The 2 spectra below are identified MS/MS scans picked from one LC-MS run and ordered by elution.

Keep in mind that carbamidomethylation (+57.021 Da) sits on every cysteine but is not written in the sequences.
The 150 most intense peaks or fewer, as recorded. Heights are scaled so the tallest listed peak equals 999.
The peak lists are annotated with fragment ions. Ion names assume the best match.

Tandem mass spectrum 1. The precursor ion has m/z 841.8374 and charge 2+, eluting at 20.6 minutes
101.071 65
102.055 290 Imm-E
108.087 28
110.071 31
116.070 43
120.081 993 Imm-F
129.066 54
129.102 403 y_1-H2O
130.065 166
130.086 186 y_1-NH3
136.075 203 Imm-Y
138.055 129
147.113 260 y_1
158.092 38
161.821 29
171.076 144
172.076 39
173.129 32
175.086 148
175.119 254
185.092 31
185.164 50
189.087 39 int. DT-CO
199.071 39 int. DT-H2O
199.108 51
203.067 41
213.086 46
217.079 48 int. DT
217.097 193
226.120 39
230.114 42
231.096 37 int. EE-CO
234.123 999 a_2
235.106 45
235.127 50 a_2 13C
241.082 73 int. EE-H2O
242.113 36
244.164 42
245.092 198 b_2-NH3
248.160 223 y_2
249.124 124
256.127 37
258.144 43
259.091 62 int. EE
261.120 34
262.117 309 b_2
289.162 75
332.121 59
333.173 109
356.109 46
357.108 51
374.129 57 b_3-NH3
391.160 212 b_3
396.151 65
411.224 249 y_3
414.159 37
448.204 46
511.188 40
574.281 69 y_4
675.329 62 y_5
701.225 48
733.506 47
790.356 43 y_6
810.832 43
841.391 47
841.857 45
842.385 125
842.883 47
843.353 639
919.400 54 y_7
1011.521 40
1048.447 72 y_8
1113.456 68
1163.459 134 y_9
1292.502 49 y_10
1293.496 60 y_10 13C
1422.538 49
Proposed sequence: NFEEDEEDTYYTK [99%]

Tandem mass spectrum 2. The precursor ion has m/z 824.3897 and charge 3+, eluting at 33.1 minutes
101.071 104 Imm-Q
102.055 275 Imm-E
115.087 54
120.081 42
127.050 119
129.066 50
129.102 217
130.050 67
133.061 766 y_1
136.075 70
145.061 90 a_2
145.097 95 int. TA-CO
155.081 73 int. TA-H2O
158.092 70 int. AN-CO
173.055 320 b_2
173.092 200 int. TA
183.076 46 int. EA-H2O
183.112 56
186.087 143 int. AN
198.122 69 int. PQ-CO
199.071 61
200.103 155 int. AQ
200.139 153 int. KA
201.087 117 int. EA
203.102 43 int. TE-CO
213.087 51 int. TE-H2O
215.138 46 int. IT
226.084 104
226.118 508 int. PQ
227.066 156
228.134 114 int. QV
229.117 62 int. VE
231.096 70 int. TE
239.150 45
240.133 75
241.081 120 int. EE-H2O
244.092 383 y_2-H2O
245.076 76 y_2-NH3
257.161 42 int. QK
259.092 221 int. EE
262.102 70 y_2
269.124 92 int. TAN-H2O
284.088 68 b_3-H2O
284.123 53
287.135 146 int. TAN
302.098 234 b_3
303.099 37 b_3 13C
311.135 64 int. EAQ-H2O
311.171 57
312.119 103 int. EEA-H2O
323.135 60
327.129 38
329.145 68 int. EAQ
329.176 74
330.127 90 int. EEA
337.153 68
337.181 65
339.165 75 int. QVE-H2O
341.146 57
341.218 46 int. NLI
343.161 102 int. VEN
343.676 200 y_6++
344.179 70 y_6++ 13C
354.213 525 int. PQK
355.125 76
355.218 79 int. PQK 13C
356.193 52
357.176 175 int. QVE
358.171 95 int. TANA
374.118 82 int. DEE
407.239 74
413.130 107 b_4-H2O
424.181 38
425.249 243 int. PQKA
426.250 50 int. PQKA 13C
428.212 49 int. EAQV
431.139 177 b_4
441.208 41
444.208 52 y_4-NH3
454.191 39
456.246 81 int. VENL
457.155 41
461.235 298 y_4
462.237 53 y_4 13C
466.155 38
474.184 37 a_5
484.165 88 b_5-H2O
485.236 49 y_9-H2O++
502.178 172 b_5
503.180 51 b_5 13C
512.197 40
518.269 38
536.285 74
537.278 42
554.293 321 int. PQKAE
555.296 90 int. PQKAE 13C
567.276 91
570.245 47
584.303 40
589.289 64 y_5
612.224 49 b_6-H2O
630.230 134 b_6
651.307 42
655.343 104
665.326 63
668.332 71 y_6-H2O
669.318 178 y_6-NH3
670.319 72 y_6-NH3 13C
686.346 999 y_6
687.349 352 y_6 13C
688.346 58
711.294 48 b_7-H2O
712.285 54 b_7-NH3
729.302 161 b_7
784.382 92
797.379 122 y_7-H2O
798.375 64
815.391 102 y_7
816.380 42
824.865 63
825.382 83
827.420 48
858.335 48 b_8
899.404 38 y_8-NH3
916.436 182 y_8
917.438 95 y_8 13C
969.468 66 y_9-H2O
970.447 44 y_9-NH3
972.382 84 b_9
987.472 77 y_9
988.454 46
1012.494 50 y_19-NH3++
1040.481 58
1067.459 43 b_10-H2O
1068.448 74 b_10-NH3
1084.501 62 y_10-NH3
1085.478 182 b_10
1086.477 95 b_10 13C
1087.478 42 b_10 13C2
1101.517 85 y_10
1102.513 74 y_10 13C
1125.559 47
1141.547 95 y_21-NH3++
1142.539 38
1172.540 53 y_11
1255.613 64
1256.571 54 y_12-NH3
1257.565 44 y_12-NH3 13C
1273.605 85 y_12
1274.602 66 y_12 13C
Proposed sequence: GDEEAQVENLITANATEPQKAEN [99%]

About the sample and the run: Taxonomy: Homo sapiens. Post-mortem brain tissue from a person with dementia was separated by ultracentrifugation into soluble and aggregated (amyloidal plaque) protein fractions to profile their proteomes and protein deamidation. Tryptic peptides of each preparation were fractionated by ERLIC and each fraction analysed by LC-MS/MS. Recorded for this sample: run type: fraction series; material: post-mortem brain tissue; clinical group: dementia; fraction: ERLIC fraction 17. Fragmentation used: HCD.